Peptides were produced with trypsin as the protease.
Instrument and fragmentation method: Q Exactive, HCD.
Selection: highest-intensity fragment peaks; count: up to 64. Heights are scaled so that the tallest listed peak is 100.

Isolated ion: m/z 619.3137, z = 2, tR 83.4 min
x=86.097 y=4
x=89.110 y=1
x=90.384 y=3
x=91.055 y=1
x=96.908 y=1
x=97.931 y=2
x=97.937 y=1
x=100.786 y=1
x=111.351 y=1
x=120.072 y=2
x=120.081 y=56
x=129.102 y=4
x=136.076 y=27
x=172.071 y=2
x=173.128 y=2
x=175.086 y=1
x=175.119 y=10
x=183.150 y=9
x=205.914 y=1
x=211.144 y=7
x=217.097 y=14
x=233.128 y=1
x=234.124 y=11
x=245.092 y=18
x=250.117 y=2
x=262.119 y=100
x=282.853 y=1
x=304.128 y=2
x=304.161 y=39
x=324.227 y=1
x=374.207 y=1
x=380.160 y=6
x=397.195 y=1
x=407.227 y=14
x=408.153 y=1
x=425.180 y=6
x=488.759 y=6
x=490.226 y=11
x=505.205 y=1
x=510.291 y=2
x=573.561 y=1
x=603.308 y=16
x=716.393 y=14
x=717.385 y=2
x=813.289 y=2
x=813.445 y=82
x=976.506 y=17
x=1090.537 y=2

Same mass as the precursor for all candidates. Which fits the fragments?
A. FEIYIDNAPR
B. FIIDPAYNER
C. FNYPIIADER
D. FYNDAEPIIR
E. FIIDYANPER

C. Matched b and y fragment ions: 2 for A, 3 for B, 11 for C, 5 for D and 3 for E.

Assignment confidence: 99%
Matched peaks: 262.119 b2; 813.445 y7; 120.081 imm F; 304.161 y2; 136.076 imm Y; 245.092 b2-NH3; 976.506 y8; 603.308 y5; 407.227 y7(2+); 716.393 y6; 490.226 y4; 234.124 a2; 175.119 y1; 183.150 internal PI-CO; 211.144 internal PI; 425.180 b3; 488.759 y8(2+); 86.097 imm L/I; 510.291 internal PIIAD; 408.153 b3-NH3; 324.227 internal PII; 374.207 internal YPI; 505.205 b4-NH3